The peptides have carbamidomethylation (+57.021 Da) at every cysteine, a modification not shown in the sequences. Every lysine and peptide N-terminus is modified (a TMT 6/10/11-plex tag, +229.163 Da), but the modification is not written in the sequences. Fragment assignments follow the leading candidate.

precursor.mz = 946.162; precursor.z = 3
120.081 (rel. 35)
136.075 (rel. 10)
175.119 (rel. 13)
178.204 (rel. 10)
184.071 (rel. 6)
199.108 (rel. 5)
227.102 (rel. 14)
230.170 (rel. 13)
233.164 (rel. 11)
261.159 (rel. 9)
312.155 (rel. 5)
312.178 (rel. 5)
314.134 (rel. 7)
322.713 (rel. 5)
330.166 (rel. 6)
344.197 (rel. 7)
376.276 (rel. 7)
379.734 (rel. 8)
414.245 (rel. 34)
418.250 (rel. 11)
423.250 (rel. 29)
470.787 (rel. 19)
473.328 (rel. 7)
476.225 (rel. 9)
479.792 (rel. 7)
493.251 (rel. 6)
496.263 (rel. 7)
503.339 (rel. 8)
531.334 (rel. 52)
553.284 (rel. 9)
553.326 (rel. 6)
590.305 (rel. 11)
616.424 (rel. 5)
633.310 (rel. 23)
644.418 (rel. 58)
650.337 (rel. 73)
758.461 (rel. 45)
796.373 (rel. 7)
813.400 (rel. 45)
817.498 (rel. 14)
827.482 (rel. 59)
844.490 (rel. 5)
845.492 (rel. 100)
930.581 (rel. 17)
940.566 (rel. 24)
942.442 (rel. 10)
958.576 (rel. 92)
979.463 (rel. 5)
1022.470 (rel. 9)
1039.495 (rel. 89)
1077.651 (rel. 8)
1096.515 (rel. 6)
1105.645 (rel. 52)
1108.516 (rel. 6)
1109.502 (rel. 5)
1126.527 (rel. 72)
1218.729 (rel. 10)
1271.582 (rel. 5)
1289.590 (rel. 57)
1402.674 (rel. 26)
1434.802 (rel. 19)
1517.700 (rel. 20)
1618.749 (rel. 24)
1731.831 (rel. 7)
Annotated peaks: {"y1 +R": 175.119, "y2 +H": 312.178, "y4 +PS": 496.263, "y5 +G": 553.284, "y6 +P": 650.337, "y7 +Y": 813.400, "y8 +E": 942.442, "y9 +P": 1039.495, "y10 +S": 1126.527, "y11 +Y": 1289.590, "y12 +L": 1402.674, "y13 +D": 1517.700, "y14 +T": 1618.749, "y15 +L": 1731.831, "b2 +ST": 418.250, "b3 +L": 531.334, "b4 +I": 644.418, "b5 +N": 758.461, "b6 +S": 845.492, "b7 +L": 958.576, "b8 +F": 1105.645, "b9 +L": 1218.729, "b11 +TD": 1434.802, "y6-NH3": 633.310, "y7-NH3": 796.373, "y9-NH3": 1022.470, "y10-H2O": 1108.516, "y10-NH3": 1109.502, "y11-H2O": 1271.582, "b6-H2O": 827.482, "b7-H2O": 940.566, "a3": 503.339, "a4": 616.424, "a6": 817.498, "a7": 930.581, "a8": 1077.651, "int PE-CO": 199.108, "int PE": 227.102, "int LF-CO": 233.164, "int LF": 261.159, "int LTD-H2O": 312.155, "int SPE": 314.134, "int LTD": 330.166, "int PGPSH": 476.225, "Imm-F": 120.081, "Imm-Y": 136.075, "tag ion": 230.170}
Possible identities:
* STLINSLFLTDLYSPEYPGPSHR: 99%
Molecular formula: C127[13C]4H199N30[15N]O39
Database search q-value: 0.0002
Source protein: Septin-7 (Septin7, O55131)
Position in protein: 63-85
Taxon: Mus musculus
Neutral mass: 2835.464 Da
Order taken from the database: S1-T2, P20-S21

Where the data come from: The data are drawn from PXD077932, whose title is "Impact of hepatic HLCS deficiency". organism=Mus musculus. Recorded for this sample: run type: fraction series; material: liver; genotype: Hlcs floxed; time: 24 h fasted; tmt mix: eGFP-injected control and iCre-injected Hlcs liver knockout; fraction: 12. Digested with trypsin. The instrument in this experiment was Orbitrap Fusion Lumos; ions were fragmented by HCD.